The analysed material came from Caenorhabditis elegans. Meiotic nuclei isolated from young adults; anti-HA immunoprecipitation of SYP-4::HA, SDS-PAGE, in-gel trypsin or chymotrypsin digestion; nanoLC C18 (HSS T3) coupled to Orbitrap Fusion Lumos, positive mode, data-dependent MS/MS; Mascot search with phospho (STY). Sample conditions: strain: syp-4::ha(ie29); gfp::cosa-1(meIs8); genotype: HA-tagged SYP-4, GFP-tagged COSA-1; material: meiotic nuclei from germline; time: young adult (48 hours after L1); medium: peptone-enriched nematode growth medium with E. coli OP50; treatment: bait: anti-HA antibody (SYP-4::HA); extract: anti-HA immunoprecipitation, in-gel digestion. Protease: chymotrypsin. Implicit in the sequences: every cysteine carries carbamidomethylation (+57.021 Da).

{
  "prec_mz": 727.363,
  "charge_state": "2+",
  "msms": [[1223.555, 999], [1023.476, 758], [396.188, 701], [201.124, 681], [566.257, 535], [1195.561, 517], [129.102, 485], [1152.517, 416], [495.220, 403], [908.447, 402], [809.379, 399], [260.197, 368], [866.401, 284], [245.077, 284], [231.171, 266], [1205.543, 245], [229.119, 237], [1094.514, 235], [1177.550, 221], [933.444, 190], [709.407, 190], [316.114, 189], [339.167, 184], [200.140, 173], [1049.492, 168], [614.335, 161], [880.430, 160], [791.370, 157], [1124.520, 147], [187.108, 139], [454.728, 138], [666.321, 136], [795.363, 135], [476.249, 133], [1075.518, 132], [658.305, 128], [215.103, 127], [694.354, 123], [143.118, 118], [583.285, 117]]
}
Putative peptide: DIEHAKDVDEAVL (confident)
Mods: none | Molecular formula: C62H100N16O24 | Calculated mass: 1452.7096 Da | Bonds covered: 9 of 12 | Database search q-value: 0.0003 | Order not shown by the fragments: D1-I2, E3-H4, V12-L13
Annotated peaks: {"internal DV-CO": 187.108, "internal AK": 200.140, "a2": 201.124, "internal DV": 215.103, "b2": 229.119, "y2": 231.171, "internal DE": 245.077, "internal DEA": 316.114, "b6-NH3^2+": 339.167, "b7-H2O^2+": 396.188, "b8^2+": 454.728, "b4": 495.220, "b5": 566.257, "b6": 694.354, "b7-H2O": 791.370, "b7": 809.379, "b8": 908.447, "b9": 1023.476, "a10": 1124.520, "b10": 1152.517, "a11": 1195.561, "b11-H2O": 1205.543, "b11": 1223.555}